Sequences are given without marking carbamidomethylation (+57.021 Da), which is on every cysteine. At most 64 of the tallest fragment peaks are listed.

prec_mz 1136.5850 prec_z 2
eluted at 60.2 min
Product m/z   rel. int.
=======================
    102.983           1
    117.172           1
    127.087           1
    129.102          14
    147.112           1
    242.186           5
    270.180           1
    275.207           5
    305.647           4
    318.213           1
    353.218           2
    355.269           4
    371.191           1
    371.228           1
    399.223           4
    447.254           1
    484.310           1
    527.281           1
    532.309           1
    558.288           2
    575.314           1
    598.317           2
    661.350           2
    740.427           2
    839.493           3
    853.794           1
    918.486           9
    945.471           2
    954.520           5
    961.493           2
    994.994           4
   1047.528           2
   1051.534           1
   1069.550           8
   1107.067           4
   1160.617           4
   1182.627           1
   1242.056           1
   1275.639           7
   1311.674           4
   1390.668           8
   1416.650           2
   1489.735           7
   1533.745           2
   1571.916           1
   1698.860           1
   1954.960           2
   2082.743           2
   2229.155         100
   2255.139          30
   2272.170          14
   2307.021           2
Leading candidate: IKLEQQVDDLEGSLEQEK(carb)K (90%)
Elemental formula: C96H162N26O37
Calculated monoisotopic mass: 2271.1594 Da
Error: -1.7 ppm
Share of listed intensity explained: 26%
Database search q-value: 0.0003
Precursor neutral mass: 2271.155 Da
Fragment matches: 147.112 y1 | 318.213 y2 | 447.254 y3 | 575.314 y4 | 961.493 y8 | 242.186 b2 | 355.269 b3 | 484.310 b4 | 740.427 b6 | 839.493 b7 | 954.520 b8 | 1069.550 b9 | 1182.627 b10 | 1311.674 b11 | 1954.960 b17 | 129.102 y1-H2O | 558.288 y4-NH3 | 1416.650 y12-NH3 | 1051.534 b9-H2O | 2272.170 p

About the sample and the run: Species of origin: Mus musculus. Sample conditions: genotype: PABPN1 knockdown (shRNA); extract: acetyl-lysine peptide enrichment. Protein cleavage by trypsin. Data were collected on Q Exactive.